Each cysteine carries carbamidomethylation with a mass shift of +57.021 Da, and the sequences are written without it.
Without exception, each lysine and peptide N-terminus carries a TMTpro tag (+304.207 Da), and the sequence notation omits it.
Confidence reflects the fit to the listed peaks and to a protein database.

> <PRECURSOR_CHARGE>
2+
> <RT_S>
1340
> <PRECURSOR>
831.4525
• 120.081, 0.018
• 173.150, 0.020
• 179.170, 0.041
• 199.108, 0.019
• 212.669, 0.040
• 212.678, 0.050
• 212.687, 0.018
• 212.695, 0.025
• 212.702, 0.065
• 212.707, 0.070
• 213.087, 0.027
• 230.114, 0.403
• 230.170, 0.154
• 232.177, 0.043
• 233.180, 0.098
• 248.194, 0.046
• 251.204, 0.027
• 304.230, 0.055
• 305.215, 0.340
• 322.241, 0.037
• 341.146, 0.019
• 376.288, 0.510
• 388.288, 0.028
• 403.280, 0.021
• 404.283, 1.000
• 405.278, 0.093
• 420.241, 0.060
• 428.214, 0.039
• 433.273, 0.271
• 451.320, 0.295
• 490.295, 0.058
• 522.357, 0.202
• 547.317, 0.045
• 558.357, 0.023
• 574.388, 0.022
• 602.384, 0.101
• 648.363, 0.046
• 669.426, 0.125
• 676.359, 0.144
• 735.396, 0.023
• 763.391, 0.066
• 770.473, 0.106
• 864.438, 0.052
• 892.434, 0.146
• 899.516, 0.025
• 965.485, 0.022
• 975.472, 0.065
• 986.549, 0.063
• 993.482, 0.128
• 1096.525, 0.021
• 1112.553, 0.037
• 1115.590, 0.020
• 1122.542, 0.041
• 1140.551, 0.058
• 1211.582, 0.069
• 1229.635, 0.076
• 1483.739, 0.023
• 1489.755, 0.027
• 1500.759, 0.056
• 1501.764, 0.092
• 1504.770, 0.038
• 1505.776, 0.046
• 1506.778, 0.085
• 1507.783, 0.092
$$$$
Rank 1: QGGESETFAK - 99%
Modifications: only the fixed ones
Elemental formula: C60[13C]14H118N14[15N]4O24
Error: -0.8 ppm
Share of listed intensity explained: 43%
Bonds covered: 9 of 9
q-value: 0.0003
Species: Rattus norvegicus
Residues the ladder does not order: none
Annotation: immonium F (120.08), intact tag (305.22), a1 (405.28), b1 (433.27), y1 (451.32), b2 (490.30), y2 (522.36), b3 (547.32), a4 (648.36), y3 (669.43), b4 (676.36), a5 (735.40), b5 (763.39), y4 (770.47), a6 (864.44), b6 (892.43), y5 (899.52), a7 (965.49), b7-H2O (975.47), y6 (986.55), b7 (993.48), a8 (1112.55), y7 (1115.59), b8-H2O (1122.54), b8 (1140.55), b9 (1211.58), y9 (1229.64)

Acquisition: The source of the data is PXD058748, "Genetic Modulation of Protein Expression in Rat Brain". The analysed material came from Rattus norvegicus. The sample: material: whole brain. Protein digestion was performed with trypsin. MS/MS on Orbitrap Fusion, fragmentation by HCD.